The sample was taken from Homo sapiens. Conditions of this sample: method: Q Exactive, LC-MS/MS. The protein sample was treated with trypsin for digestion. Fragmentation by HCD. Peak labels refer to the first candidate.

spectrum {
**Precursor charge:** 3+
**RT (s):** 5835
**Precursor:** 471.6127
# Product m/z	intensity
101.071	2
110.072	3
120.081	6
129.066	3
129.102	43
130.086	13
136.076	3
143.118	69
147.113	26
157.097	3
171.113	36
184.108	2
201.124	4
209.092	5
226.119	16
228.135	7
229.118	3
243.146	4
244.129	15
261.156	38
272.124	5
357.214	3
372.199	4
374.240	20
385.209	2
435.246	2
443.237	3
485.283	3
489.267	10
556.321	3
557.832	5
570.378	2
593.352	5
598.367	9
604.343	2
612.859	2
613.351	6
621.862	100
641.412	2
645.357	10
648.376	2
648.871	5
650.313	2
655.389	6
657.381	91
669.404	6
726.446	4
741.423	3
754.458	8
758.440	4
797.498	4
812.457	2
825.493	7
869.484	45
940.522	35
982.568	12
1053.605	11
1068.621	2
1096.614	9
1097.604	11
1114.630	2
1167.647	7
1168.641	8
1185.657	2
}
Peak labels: AG-CO internal 101.07, AG internal 129.07, y1-H2O 129.10, y1-NH3 130.09, a2 143.12, y1 147.11, GV internal 157.10, b2 171.11, DI-CO internal 201.12, b3 228.14, DI internal 229.12, y2-H2O 243.15, y2-NH3 244.13, y2 261.16, GVD internal 272.12, y3-NH3 357.21, GASR internal 372.20, y3 374.24, IGVD internal 385.21, y4 489.27, y10^2 557.83, y11^2 593.35, y12-H2O^2 612.86, y12-NH3^2 613.35, y12^2 621.86, y6 645.36, y13-H2O^2 648.38, y13-NH3^2 648.87, b7 655.39, y13^2 657.38, y7 758.44, a9 797.50, b9 825.49
Sequences that fit: {"VAGASRIIGVDINK": "secure"}
Modified residues: none; Formula: C61H109N19O19; Theoretical neutral mass: 1411.8147 Da; Precursor mass error: +1.1 ppm; Matched intensity: 71%; Protein match: Alcohol dehydrogenase class-3 (ADH5, P11766); Species: Homo sapiens; Neutral mass: 1411.816 Da; Order not shown by the fragments: S5-I7